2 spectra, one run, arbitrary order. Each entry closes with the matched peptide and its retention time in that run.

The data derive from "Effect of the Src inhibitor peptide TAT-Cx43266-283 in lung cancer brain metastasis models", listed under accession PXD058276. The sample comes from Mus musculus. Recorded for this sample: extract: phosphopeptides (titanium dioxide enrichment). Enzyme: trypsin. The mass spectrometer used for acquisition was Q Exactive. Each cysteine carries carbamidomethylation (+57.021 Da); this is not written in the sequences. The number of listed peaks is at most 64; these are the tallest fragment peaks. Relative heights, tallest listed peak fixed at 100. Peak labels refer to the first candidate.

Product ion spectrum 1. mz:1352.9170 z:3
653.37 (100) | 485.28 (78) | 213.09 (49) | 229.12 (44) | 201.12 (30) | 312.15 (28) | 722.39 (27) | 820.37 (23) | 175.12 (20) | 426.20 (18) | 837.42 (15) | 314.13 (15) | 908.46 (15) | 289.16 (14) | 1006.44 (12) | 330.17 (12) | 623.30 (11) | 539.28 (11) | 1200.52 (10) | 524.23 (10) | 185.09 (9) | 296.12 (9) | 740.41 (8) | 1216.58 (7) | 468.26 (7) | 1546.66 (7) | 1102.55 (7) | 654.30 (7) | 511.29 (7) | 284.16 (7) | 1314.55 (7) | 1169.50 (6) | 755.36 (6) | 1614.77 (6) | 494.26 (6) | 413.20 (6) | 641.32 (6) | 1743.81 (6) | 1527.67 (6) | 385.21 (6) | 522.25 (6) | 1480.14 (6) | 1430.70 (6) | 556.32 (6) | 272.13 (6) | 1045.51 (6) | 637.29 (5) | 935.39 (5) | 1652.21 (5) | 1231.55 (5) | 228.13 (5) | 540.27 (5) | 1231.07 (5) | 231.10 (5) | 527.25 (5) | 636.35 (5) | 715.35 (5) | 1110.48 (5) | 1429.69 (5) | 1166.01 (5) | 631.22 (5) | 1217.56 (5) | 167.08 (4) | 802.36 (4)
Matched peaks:
  175.12 y1 +R
  289.16 y2 +N
  485.28 y4 +PV
  556.32 y5 +A
  653.37 y6 +P
  820.37 y7 +S(ph)
  935.39 y8 +D
  1006.44 y9 +A
  1200.52 y11 +GH
  1314.55 y12 +N
  1527.67 y15 +GGV
  229.12 b2 +VE
  330.17 b3 +T
  641.32 b6 +PDV
  755.36 b7 +N
  272.13 y2-17
  468.26 y4-17
  636.35 y6-17
  722.39 y7-98
  802.36 y7-18
  837.42 y8-98
  908.46 y9-98
  1045.51 y10-98
  1102.55 y11-98
  1216.58 y12-98
  1429.69 y15-98
  715.35 y15-98(2+)
  1614.77 y17-98
  1743.81 y18-98
  1110.48 y22-98(2+)
  1231.07 y24-98(2+)
  312.15 b3-18
  524.23 b5-18
  623.30 b6-18
  201.12 a2
  185.09 internal PD-28
  213.09 internal PD
  228.13 internal NL
  231.10 internal ET
  296.12 internal TPD-18
  314.13 internal TPD
  413.20 internal TPDV
  426.20 internal PDVN
  539.28 internal PDVNL
  1430.70 y15-98 isotope
ID: VETPDVNLDQEEEIQMETDEGQGGVNGHADS(ph)PAPVNR (confident)
Recorded at 53.8 min

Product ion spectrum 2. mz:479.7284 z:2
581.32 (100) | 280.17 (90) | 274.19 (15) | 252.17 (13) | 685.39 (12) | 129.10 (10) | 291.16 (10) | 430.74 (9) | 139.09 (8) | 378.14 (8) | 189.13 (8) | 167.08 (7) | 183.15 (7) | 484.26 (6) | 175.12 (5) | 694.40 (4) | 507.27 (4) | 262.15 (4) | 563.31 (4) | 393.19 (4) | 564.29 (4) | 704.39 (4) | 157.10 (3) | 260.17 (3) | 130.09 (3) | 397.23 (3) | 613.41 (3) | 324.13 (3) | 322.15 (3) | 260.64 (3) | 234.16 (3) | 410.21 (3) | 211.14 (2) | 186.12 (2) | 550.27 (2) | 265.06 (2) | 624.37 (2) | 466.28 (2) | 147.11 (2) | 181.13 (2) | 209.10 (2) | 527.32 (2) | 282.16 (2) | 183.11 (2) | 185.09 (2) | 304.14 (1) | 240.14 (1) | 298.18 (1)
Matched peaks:
  175.12 y1 +R
  581.32 y4 +YRS
  291.16 y4(2+)
  694.40 y5 +I
  265.06 b2 +S(ph)P
  378.14 b3 +I
  563.31 y4-18
  564.29 y4-17
  282.16 y4-18(2+)
  167.08 b2-98
  280.17 b3-98
  430.74 p-98(2+)
  183.15 internal PI-28
  211.14 internal PI
ID: S(ph)PIYRSR (fairly confident)
Recorded at 24.5 min